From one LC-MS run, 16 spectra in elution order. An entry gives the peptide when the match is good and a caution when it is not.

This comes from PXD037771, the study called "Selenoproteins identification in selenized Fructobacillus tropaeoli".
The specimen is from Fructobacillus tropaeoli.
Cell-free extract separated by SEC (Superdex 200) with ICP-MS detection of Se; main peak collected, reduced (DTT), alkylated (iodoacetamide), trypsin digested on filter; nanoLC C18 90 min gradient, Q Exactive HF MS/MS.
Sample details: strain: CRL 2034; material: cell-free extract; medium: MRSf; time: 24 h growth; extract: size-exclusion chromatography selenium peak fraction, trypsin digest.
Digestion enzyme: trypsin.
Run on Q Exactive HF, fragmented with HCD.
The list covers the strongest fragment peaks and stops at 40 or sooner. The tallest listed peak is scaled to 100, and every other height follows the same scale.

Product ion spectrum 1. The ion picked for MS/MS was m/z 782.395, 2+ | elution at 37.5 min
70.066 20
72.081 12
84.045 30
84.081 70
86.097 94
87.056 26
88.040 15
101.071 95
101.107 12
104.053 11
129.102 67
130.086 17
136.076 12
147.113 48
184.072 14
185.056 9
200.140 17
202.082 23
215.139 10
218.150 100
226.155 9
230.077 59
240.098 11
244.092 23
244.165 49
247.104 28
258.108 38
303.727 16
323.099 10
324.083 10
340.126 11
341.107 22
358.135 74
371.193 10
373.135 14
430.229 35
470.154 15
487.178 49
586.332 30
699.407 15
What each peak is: 147.11 (y1 +K); 218.15 (y2 +A); 430.23 (y4 +PD); 586.33 (y5 +R); 230.08 (b2 +ND); 358.14 (b3 +Q); 487.18 (b4 +E); 129.10 (y1-H2O); 130.09 (y1-NH3); 200.14 (y2-H2O); 340.13 (b3-H2O); 341.11 (b3-NH3); 470.15 (b4-NH3); 87.06 (a1); 202.08 (a2); 215.14 (internal LT); 240.10 (internal QE-H2O); 244.09 (internal DQ); 258.11 (internal QE); 371.19 (internal QEL); 373.14 (internal DQE); 70.07 (Imm-P); 84.05 (Imm-E-H2O); 84.08 (Imm-K-NH3); 86.10 (Imm-L/I); 88.04 (Imm-D); 101.07 (Imm-Q); 101.11 (Imm-K); 136.08 (Imm-Y)
Assignment: NDQELTYLRPDAK with an M+1 precursor, probability 99%
Modified residues: none
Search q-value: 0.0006

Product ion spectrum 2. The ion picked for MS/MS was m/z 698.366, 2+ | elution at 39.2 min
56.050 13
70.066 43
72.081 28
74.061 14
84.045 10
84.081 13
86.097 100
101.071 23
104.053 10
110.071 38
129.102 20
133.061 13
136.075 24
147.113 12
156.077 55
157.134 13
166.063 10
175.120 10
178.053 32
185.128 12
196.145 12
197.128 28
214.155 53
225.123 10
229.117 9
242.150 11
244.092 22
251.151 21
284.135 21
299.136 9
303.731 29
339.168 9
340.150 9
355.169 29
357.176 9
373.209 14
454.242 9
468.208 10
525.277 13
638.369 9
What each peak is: 156.08 (y1 +H); 284.14 (y3 +GA); 355.17 (y4 +A); 454.24 (y5 +V); 525.28 (y6 +A); 638.37 (y7 +I); 242.15 (b2 +QI); 357.18 (b3 +D); 225.12 (b2-NH3); 339.17 (b3-H2O); 340.15 (b3-NH3); 468.21 (b4-NH3); 101.07 (a1); 214.16 (a2); 157.13 (internal IA-CO); 185.13 (internal IA); 229.12 (internal ID); 244.09 (internal DQ); 72.08 (Imm-V); 74.06 (Imm-T); 84.05 (Imm-Q-NH3); 86.10 (Imm-L/I); 110.07 (Imm-H)
Assignment: QIDQATTIAVAGAH, probability 99%
Modified residues: none
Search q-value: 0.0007

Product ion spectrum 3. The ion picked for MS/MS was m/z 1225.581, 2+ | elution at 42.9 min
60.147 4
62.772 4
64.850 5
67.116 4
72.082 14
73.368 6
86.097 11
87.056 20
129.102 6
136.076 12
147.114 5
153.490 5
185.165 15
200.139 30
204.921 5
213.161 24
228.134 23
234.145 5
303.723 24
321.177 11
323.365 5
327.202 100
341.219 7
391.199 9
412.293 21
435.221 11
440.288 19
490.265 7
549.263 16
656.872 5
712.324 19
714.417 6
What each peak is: 147.11 (y1 +K); 234.15 (y2 +S); 321.18 (y3 +S); 435.22 (y4 +N); 549.26 (y5 +N); 712.32 (y6 +Y); 213.16 (b2 +VL); 327.20 (b3 +N); 440.29 (b4 +I); 129.10 (y1-H2O); 185.17 (a2); 412.29 (a4); 200.14 (internal LN-CO); 228.13 (internal LN); 341.22 (internal LNI); 391.20 (internal NIY); 72.08 (Imm-V); 86.10 (Imm-L/I); 87.06 (Imm-N); 136.08 (Imm-Y)
Assignment: VLNIYGNSTGGSASDTTVYNNSSK with an M+1 precursor, probability 90%
Modified residues: none
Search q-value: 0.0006

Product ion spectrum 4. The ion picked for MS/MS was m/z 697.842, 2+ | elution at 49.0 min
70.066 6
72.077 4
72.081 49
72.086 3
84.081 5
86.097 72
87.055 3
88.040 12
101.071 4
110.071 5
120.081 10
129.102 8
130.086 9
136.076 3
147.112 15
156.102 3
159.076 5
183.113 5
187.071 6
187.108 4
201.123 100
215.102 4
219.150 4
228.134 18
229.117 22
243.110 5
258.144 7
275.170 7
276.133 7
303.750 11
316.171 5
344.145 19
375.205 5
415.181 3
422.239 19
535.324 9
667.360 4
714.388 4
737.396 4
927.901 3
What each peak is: 147.11 (y1 +K); 275.17 (y2 +Q); 422.24 (y3 +F); 535.32 (y4 +I); 737.40 (y6 +AM); 229.12 (b2 +DI); 344.15 (b3 +D); 415.18 (b4 +A); 129.10 (y1-H2O); 130.09 (y1-NH3); 258.14 (y2-NH3); 88.04 (a1); 201.12 (a2); 159.08 (internal DA-CO); 187.07 (internal DA); 243.11 (internal NQ); 276.13 (internal FQ); 316.17 (internal AMI); 84.08 (Imm-K-NH3); 86.10 (Imm-L/I); 87.06 (Imm-N); 101.07 (Imm-Q); 120.08 (Imm-F)
Assignment: DIDANQAMIFQK with an M+1 precursor, probability 98%
Modified residues: none
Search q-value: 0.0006

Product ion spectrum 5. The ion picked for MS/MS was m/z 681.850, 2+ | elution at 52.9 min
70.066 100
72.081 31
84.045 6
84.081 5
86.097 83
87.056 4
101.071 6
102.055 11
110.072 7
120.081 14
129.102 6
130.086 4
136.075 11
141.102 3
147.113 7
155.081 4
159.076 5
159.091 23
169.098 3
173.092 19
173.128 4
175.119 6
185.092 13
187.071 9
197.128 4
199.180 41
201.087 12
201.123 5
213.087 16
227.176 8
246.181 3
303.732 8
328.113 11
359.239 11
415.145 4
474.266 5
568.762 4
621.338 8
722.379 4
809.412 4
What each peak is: 175.12 (y1 +R); 359.24 (y3 +AL); 474.27 (y4 +D); 621.34 (y5 +F); 722.38 (y6 +T); 809.41 (y7 +S); 568.76 (y10++ +PDD); 227.18 (b2 +LI); 199.18 (a2); 159.08 (internal DA-CO); 185.09 (internal PD-CO); 187.07 (internal DA); 213.09 (internal PD); 328.11 (internal PDD); 415.15 (internal PDDS); 70.07 (Imm-P); 86.10 (Imm-L/I); 120.08 (Imm-F)
Assignment: LIPDDSTFDALR, probability 90%
Modified residues: none
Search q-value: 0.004

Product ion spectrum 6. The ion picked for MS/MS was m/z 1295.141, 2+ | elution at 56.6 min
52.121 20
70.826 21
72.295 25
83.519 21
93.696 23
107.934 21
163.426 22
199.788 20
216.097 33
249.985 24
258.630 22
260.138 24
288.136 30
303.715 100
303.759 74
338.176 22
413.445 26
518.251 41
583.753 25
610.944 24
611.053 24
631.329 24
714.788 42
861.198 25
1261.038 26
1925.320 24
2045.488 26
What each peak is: 518.25 (y5); 631.33 (y6 +L); 288.14 (b2 +TW); 260.14 (a2)
Assignment: TWTNNINQAQSIADVQTALANGEK with an M+2 precursor, probability 45%

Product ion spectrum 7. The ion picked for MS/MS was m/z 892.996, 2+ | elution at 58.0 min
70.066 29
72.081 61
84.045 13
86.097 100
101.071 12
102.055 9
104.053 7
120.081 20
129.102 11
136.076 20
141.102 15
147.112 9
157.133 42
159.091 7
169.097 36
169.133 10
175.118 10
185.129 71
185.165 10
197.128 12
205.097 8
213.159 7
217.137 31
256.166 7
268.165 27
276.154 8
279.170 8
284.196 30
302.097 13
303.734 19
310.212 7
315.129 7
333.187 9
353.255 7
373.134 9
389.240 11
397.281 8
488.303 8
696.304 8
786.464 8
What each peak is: 147.11 (y1 +K); 276.15 (y2 +E); 389.24 (y3 +I); 488.30 (y4 +V); 786.46 (y8); 185.13 (b2 +AL); 256.17 (b3 +A); 129.10 (y1-H2O); 157.13 (a2); 185.17 (internal IV-CO); 213.16 (internal IV); 302.10 (internal ADD); 315.13 (internal DAGA); 373.13 (internal ADDA); 72.08 (Imm-V); 84.05 (Imm-E-H2O); 86.10 (Imm-L/I); 102.06 (Imm-E)
Assignment: ALADDAGATIVGAGIVIEK with an M+1 precursor, probability 80%

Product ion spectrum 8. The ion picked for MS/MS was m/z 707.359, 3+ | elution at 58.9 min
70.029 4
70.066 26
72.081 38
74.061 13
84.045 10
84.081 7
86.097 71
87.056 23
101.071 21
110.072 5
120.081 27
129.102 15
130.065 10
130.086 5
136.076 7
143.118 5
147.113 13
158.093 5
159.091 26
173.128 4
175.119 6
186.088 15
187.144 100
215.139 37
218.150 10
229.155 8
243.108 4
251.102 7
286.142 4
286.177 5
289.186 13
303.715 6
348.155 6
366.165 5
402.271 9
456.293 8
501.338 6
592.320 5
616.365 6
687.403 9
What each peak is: 147.11 (y1 +K); 74.06 (y1++); 218.15 (y2 +A); 289.19 (y3 +A); 402.27 (y4 +L); 501.34 (y5 +V); 616.37 (y6 +D); 687.40 (y7 +A); 215.14 (b2 +TI); 286.18 (b3 +A); 129.10 (y1-H2O); 130.09 (y1-NH3); 187.14 (a2); 158.09 (internal AN-CO); 186.09 (internal AN); 243.11 (internal NQ); 286.14 (internal ADV); 72.08 (Imm-V); 84.05 (Imm-Q-NH3); 84.08 (Imm-K-NH3); 86.10 (Imm-L/I); 87.06 (Imm-N); 101.07 (Imm-Q); 120.08 (Imm-F); 159.09 (Imm-W)
Assignment: TIANGNTWNANQFADVLAAK with an M+1 precursor, probability 85%
Modified residues: none
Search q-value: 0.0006

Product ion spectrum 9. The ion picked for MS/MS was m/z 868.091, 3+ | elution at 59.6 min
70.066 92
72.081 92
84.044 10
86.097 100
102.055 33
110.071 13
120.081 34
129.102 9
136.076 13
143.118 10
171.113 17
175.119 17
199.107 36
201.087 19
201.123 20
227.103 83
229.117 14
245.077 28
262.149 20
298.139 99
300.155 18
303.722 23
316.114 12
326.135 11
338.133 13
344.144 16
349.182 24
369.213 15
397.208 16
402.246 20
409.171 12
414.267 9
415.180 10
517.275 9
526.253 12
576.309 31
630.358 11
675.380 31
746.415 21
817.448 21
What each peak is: 175.12 (y1 +R); 262.15 (y2 +S); 349.18 (y3 +S); 576.31 (y5 +NL); 675.38 (y6 +V); 746.42 (y7 +A); 817.45 (y8 +A); 143.12 (internal AV-CO); 171.11 (internal AV); 199.11 (internal EP-CO); 201.09 (internal EA); 201.12 (internal LS); 227.10 (internal EP); 229.12 (internal DI); 298.14 (internal PEA); 300.16 (internal EAV); 397.21 (internal PEAV); 526.25 (internal PEAVE); 70.07 (Imm-P); 72.08 (Imm-V); 84.04 (Imm-E-H2O); 86.10 (Imm-L/I); 102.06 (Imm-E); 110.07 (Imm-H); 120.08 (Imm-F)
Assignment: FENFHQVDIEPEAVEAAVNLSSR with an M+1 precursor, probability 85%
Modified residues: none
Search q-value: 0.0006

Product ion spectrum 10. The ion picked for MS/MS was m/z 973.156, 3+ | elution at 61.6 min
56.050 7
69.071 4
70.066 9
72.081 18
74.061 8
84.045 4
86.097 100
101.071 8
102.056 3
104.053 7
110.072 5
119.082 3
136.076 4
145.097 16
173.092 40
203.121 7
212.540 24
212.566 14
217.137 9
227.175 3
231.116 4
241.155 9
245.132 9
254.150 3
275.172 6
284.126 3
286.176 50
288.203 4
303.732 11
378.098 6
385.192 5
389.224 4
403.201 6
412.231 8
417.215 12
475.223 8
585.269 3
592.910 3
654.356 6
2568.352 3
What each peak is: 74.06 (y1++ +K); 275.17 (y3 +GA); 412.23 (y4 +H); 654.36 (y6 +LE); 173.09 (b2 +TA); 286.18 (b3 +I); 417.22 (b4 +M); 145.10 (a2); 389.22 (a4); 203.12 (internal MV-CO); 217.14 (internal IM-CO); 231.12 (internal MV); 245.13 (internal IM); 378.10 (internal DDM[Oxidation]); 72.08 (Imm-V); 84.05 (Imm-E-H2O); 86.10 (Imm-L/I); 101.07 (Imm-Q); 102.06 (Imm-E); 104.05 (Imm-M); 110.07 (Imm-H)
Assignment: TAIMVDDM[Oxidation]IDTAGTITQGAQLVLEHGAK with an M+2 precursor, probability 90%
Modified residues: oxidation on M8
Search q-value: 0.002

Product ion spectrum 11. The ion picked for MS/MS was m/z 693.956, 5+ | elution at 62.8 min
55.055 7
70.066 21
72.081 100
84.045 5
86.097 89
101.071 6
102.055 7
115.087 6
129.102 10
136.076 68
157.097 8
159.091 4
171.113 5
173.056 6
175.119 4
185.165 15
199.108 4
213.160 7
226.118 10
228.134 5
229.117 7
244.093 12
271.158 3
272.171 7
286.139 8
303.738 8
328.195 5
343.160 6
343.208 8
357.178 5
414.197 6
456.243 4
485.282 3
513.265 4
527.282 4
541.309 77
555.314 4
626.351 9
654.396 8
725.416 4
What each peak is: 175.12 (y1 +R); 272.17 (y2 +P); 485.28 (y4 +NV); 213.16 (b2 +VL); 456.24 (b5 +DGA); 555.31 (b6 +V); 626.35 (b7 +A); 725.42 (b8 +V); 185.17 (a2); 129.10 (internal GV-CO); 157.10 (internal GV); 171.11 (internal AV); 173.06 (internal DG); 226.12 (internal PQ); 228.13 (internal GAV); 229.12 (internal LD); 244.09 (internal DGA); 286.14 (internal LDG); 343.16 (internal DGAV); 357.18 (internal LDGA); 70.07 (Imm-P); 72.08 (Imm-V); 84.05 (Imm-E-H2O); 86.10 (Imm-L/I); 101.07 (Imm-Q); 102.06 (Imm-E); 136.08 (Imm-Y); 159.09 (Imm-W)
Assignment: VLDGAVAVLDGAAGVEPQTETVWHQATTYNVPR with an M+1 precursor, probability 90%
Modified residues: none
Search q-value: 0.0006

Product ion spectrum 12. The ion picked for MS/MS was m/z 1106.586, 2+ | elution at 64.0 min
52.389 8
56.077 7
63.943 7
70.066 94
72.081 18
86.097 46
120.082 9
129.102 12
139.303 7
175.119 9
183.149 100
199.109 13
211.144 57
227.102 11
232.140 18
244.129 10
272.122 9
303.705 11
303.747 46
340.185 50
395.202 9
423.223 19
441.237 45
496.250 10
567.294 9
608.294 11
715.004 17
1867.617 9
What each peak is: 175.12 (y1 +R); 232.14 (y2 +G); 395.20 (y3 +Y); 496.25 (y4 +T); 211.14 (b2 +PI); 340.19 (b3 +E); 441.24 (b4 +T); 423.22 (b4-H2O); 183.15 (a2); 199.11 (internal TP); 227.10 (internal PE); 70.07 (Imm-P); 86.10 (Imm-L/I)
Assignment: PIETPEGPNIGLINSLATYGR, probability 90%
Modified residues: none
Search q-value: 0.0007

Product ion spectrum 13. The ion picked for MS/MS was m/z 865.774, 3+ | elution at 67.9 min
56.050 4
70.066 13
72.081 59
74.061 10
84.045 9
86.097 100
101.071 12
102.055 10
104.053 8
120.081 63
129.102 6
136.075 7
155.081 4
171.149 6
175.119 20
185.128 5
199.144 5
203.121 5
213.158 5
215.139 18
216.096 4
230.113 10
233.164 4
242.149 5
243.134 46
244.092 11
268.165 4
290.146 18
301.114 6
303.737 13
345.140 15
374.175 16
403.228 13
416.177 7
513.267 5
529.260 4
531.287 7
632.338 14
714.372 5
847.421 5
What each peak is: 175.12 (y1 +R); 290.15 (y2 +D); 403.23 (y3 +I); 531.29 (y4 +Q); 632.34 (y5 +T); 847.42 (y7 +SQ); 243.13 (b2 +LE); 215.14 (a2); 185.13 (internal LA); 213.16 (internal LV); 216.10 (internal SQ); 230.11 (internal TQ); 242.15 (internal QL); 244.09 (internal DQ); 301.11 (internal GDQ); 345.14 (internal TQD); 416.18 (internal ATQD); 72.08 (Imm-V); 74.06 (Imm-T); 84.05 (Imm-E-H2O); 86.10 (Imm-L/I); 101.07 (Imm-Q); 102.06 (Imm-E); 104.05 (Imm-M); 120.08 (Imm-F)
Assignment: LEM[Oxidation]VGDQLVLATQDFASQTQIDR with an M+1 precursor, probability 65%

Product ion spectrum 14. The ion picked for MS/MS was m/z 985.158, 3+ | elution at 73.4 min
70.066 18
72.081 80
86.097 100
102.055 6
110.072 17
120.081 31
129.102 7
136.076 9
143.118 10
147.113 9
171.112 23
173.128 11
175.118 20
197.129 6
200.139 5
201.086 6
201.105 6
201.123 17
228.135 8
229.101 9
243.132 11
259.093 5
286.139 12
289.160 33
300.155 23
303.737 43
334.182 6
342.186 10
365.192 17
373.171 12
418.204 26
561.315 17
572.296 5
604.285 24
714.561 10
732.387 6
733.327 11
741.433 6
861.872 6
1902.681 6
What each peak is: 175.12 (y1 +R); 289.16 (y2 +N); 418.20 (y3 +E); 604.29 (y4 +W); 733.33 (y5 +E); 228.14 (b2 +VQ); 365.19 (b3 +H); 561.32 (b5 +PV); 200.14 (a2); 143.12 (internal LG-CO); 171.11 (internal LG); 173.13 (internal LS-CO); 197.13 (internal PV); 201.11 (internal PM-CO); 201.12 (internal LS); 229.10 (internal PM); 243.13 (internal LE); 259.09 (internal EE); 286.14 (internal LGD); 342.19 (internal PML); 373.17 (internal SLGD); 70.07 (Imm-P); 72.08 (Imm-V); 86.10 (Imm-L/I); 102.06 (Imm-E); 110.07 (Imm-H); 120.08 (Imm-F)
Assignment: VQHPVPMLSLGDVFSLEELQEWENR with an M+1 precursor, probability 90%
Modified residues: none
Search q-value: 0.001

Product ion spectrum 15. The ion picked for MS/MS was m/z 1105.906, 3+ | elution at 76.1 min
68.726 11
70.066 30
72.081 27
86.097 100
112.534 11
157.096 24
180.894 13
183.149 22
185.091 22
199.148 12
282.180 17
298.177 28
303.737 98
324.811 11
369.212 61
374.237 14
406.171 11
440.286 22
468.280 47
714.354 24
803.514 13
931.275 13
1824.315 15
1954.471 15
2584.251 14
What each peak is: 185.09 (b2 +SP); 298.18 (b3 +I); 369.21 (b4 +A); 468.28 (b5 +V); 157.10 (a2); 440.29 (a5); 282.18 (internal PIA); 70.07 (Imm-P); 72.08 (Imm-V); 86.10 (Imm-L/I)
Assignment: SPIAVVVDEYGGTAGIITDKDIYEELFGSVR with an M+2 precursor, probability 60%

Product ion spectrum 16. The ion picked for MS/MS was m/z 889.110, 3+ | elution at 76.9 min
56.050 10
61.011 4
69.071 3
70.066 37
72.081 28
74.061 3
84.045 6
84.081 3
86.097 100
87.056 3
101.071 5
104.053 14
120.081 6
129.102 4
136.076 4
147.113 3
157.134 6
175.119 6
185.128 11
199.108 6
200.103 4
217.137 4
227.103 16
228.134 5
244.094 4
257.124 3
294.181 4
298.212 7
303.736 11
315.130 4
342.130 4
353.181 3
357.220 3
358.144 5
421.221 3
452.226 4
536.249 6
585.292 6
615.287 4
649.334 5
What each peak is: 175.12 (y1 +R); 421.22 (y3 +VM[Oxidation]); 536.25 (y4 +D); 649.33 (y5 +L); 185.13 (b2 +AL); 298.21 (b3 +L); 157.13 (a2); 199.11 (internal PT); 227.10 (internal EP); 342.13 (internal DEP); 358.14 (internal PEM); 585.29 (internal PTSALD); 70.07 (Imm-P); 72.08 (Imm-V); 74.06 (Imm-T); 84.05 (Imm-E-H2O); 86.10 (Imm-L/I); 104.05 (Imm-M); 120.08 (Imm-F)
Assignment: ALLFDEPTSALDPEMIGDVLDVM[Oxidation]R with an M+2 precursor, probability 30%